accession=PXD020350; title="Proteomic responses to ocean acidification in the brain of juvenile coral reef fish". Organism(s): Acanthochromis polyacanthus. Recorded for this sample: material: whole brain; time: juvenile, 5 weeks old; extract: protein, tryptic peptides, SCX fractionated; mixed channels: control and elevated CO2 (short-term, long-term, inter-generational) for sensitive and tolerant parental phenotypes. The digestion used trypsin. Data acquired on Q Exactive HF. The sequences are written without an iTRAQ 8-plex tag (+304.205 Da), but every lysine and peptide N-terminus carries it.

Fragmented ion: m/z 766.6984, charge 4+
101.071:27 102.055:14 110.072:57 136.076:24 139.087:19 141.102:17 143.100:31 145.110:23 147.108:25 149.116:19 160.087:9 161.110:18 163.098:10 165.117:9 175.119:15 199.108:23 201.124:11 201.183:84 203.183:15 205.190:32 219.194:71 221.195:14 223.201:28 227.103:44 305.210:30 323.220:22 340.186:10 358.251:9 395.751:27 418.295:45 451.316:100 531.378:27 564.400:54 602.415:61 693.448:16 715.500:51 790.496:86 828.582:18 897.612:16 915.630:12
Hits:
- LLALLSLGEVGHHVDLSSQPELK, probable
Chemical formula: C124[13C]14H231N35[15N]2O40 | Calculated mass: 3062.7589 Da | Explained intensity: 59% | From protein: Cullin-associated and neddylation-dissociated 1 (A0A3Q1G3V7) | Residues: 841-863 | Precursor neutral mass: 3062.764 Da
Assigned peaks:
101.071 27 imm Q
102.055 14 imm E
110.072 57 imm H
136.076 24 unknown
139.087 19 unknown
141.102 17 unknown
143.100 31 unknown
145.110 23 unknown
147.108 25 unknown
149.116 19 unknown
160.087 9 unknown
161.110 18 unknown
163.098 10 unknown
165.117 9 unknown
175.119 15 unknown
199.108 23 internal PE-CO
201.124 11 internal LS
201.183 84 unknown
203.183 15 unknown
205.190 32 unknown
219.194 71 unknown
221.195 14 unknown
223.201 28 unknown
227.103 44 internal PE
305.210 30 whole tag
323.220 22 unknown
340.186 10 internal PEL
358.251 9 unknown
395.751 27 y4^2+
418.295 45 b1
451.316 100 y1
531.378 27 b2
564.400 54 y2
602.415 61 b3
693.448 16 y3
715.500 51 b4
790.496 86 y4
828.582 18 b5
897.612 16 b6-H2O
915.630 12 unknown